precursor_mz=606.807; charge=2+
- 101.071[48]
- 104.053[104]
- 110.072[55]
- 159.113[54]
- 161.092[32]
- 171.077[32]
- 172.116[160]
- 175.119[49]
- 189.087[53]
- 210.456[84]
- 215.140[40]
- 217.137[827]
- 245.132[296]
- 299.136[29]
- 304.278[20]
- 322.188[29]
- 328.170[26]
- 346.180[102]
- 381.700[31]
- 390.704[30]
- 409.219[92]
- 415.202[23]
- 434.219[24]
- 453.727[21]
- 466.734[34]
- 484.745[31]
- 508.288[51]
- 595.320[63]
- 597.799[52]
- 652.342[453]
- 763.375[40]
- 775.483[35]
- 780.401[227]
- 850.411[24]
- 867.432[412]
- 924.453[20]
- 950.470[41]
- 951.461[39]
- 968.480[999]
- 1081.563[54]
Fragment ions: 175.119 is y(1) +R, 322.188 is y(2) +F, 409.219 is y(3) +S, 508.288 is y(4) +V, 595.320 is y(5) +S, 652.342 is y(6) +G, 780.401 is y(7) +Q, 390.704 is y(7)++, 867.432 is y(8) +S, 434.219 is y(8)++, 968.480 is y(9) +T, 484.745 is y(9)++, 1081.563 is y(10) +I, 245.132 is b(2) +MI, 346.180 is b(3) +T, 763.375 is y(7)-NH3, 381.700 is y(7)-H2O++, 850.411 is y(8)-NH3, 950.470 is y(9)-H2O, 951.461 is y(9)-NH3, 328.170 is b(3)-H2O, 415.202 is b(4)-H2O, 217.137 is a(2), 597.799 is precursor-H2O++, 161.092 is internal TS-CO, 171.077 is internal TS-H2O, 189.087 is internal TS, 215.140 is internal IT, 101.071 is imm. Q, 104.053 is imm. M
Proposed peptide: MITSQGSVSFR
Match confidence: 99%
PTMs: none
Elemental formula: C51H85N15O17S
Calculated monoisotopic mass: 1211.5969 Da
Intensity explained: 89%
Source protein: Zinc finger protein 37A (ZNF37A, P17032)
Location: 1-11
Precursor neutral mass: 1211.599 Da
Residues whose order the peaks leave open: none

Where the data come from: Organism: Homo sapiens. Sample details: strain: U2OS; material: cells; method: Q Exactive HF; fraction: F5. The digesting enzyme was trypsin. The fragments were produced by HCD.